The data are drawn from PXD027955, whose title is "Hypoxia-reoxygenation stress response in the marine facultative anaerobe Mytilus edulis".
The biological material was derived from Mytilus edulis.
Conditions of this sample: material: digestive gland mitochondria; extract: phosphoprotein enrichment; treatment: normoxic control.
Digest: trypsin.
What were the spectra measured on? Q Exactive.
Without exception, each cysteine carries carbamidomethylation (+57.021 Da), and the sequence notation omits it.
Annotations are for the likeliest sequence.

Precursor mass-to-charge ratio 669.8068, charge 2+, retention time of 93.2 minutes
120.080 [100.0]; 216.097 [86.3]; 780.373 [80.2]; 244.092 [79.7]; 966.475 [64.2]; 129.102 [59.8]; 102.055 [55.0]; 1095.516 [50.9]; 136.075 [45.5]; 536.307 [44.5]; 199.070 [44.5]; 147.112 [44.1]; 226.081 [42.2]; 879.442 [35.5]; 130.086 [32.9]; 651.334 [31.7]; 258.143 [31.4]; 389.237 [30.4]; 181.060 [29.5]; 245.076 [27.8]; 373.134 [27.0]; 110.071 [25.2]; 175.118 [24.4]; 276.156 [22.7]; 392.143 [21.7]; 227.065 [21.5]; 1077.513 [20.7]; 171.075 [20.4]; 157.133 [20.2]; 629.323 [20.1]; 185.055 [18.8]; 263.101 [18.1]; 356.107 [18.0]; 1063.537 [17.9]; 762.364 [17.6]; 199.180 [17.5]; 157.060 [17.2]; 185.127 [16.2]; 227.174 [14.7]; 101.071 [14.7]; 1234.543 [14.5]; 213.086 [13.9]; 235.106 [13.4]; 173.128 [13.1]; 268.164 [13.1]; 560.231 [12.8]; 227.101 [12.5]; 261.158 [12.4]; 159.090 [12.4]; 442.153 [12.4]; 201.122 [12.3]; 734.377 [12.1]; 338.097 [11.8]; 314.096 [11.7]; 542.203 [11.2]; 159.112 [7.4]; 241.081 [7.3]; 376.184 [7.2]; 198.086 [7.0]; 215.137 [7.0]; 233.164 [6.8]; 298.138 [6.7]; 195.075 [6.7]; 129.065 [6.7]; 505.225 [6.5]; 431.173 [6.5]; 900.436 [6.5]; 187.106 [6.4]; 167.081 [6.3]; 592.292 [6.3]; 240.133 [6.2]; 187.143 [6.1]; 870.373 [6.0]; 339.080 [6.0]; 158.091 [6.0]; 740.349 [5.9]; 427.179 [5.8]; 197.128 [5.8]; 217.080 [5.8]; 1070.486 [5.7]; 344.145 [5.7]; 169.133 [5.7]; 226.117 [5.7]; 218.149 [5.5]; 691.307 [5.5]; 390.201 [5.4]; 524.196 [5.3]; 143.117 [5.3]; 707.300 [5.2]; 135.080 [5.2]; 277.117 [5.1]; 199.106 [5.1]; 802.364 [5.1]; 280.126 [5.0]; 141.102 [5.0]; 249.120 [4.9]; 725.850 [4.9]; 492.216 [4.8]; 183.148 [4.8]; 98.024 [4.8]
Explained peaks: y1 +K = 147.112; y2 +E = 276.156; y3 +L = 389.237; y4 +F = 536.307; y5 +D = 651.334; y6 +E = 780.373; y7 +V = 879.442; y8 +S = 966.475; y9 +E = 1095.516; b2 +NE = 244.092; b3 +E = 373.134; y1-H2O = 129.102; y1-NH3 = 130.086; y2-H2O = 258.143; y6-H2O = 762.364; y9-H2O = 1077.513; b2-H2O = 226.081; b2-NH3 = 227.065; b3-NH3 = 356.107; b4-H2O = 442.153; b5-NH3 = 542.203; a2 = 216.097; int(SV-CO) = 159.112; int(SV) = 187.106; int(ES-H2O) = 199.070; int(ES) = 217.080; int(FL-CO) = 233.164; int(DF-CO) = 235.106; int(ED) = 245.076; int(FL) = 261.158; int(DF) = 263.101; int(VED) = 344.145; int(DFL) = 376.184; int(FLE) = 390.201; int(EDF) = 392.143; int(SVED) = 431.173; int(EDFL) = 505.225; immonium E = 102.055; immonium F = 120.080
Candidate: NEESVEDFLEK - firm
Modified residues: none
Elemental formula: C57H87N13O24
Monoisotopic mass: 1337.5987 Da
Precursor error: +0.3 ppm
Intensity explained: 65%
Backbone bonds with an ion: 9 of 10
Protein: LRPPRC (MEDL_48051, A0A8S3TNW7)
Protein positions: 477-487
Protein's organism: Mytilus edulis
Measured neutral mass: 1337.599 Da